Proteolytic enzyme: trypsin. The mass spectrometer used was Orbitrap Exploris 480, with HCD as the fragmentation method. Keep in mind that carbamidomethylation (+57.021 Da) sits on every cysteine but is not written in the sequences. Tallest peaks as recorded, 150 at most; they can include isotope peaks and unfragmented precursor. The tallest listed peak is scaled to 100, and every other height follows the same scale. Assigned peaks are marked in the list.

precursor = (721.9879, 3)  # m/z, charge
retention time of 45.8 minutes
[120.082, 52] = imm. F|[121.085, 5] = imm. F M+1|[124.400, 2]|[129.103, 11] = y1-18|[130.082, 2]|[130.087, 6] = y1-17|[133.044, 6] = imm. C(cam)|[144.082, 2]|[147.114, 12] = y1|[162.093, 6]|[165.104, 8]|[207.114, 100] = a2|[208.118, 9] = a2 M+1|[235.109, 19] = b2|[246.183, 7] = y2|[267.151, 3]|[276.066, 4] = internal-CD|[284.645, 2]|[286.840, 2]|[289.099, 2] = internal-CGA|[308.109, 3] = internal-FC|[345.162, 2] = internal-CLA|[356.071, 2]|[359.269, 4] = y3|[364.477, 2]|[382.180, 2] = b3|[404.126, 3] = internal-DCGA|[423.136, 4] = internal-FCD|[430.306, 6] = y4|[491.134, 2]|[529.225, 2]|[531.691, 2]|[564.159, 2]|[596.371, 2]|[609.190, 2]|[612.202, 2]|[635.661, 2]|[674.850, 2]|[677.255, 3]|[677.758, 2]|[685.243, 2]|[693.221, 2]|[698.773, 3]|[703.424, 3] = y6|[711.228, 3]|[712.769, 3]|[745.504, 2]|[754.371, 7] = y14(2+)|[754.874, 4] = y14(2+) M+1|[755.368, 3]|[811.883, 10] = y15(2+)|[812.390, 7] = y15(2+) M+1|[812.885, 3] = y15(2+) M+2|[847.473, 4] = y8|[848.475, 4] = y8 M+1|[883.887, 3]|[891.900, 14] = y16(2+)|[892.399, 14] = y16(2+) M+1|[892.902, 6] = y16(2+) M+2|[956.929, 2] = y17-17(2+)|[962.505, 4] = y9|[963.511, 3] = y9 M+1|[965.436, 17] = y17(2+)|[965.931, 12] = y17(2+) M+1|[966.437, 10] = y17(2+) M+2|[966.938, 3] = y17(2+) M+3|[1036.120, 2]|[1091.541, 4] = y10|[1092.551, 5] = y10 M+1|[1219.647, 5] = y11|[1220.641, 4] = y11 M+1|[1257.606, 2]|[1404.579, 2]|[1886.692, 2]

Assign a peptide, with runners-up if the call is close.
SFFCDCGAKEDGSCLALVK
Reliability: very high